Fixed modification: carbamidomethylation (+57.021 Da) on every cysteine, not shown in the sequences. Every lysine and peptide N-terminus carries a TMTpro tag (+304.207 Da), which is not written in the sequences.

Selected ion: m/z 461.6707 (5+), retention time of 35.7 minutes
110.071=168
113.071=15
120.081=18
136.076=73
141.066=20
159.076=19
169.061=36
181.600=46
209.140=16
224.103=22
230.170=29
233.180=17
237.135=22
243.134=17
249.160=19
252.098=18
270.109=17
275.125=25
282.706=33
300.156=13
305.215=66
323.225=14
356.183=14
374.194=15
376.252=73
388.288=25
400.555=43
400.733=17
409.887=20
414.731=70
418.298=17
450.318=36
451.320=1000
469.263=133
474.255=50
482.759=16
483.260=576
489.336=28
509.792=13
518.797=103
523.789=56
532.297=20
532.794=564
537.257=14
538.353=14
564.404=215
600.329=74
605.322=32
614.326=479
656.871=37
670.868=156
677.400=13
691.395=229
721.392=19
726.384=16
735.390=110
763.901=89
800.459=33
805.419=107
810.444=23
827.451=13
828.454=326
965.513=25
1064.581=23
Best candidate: ALSDHHVYLEGTLLK 99%
Modifications: only the fixed ones; Chemical formula: C93[13C]14H172N22[15N]4O29; Bonds covered: 12 of 14; Order not fixed by the main ion series: S3-D4, T12-L13
Peak labels: 110.071 = imm H | 136.076 = imm Y | 141.066 = GT-H2O internal | 159.076 = GT internal | 209.140 = HV-CO internal | 237.135 = HV internal | 243.134 = LE internal | 275.125 = HH internal | 282.706 = y(2)++ | 300.156 = LEG internal | 305.215 = cleaved tag | 374.194 = HHV internal | 376.252 = b(1) | 409.887 = b(8)+++ | 414.731 = b(5)++ | 451.320 = y(1) | 474.255 = b(6)-H2O++ | 483.260 = b(6)++ | 489.336 = b(2) | 523.789 = b(7)-H2O++ | 532.794 = b(7)++ | 537.257 = HHVY internal | 564.404 = y(2) | 605.322 = b(8)-H2O++ | 614.326 = b(8)++ | 670.868 = b(9)++ | 691.395 = b(4) | 726.384 = b(10)-H2O++ | 735.390 = b(10)++ | 763.901 = b(11)++ | 800.459 = a(5) | 805.419 = b(12)-H2O++ | 810.444 = b(5)-H2O | 828.454 = b(5) | 965.513 = b(6) | 1064.581 = b(7)

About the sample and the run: The specimen is from Mus musculus. Experimental condition: multiplex: pooled TMTpro-16plex channels of mixed experimental conditions. The peptides result from digestion with trypsin. The instrument was Orbitrap Eclipse, and the fragmentation method was HCD.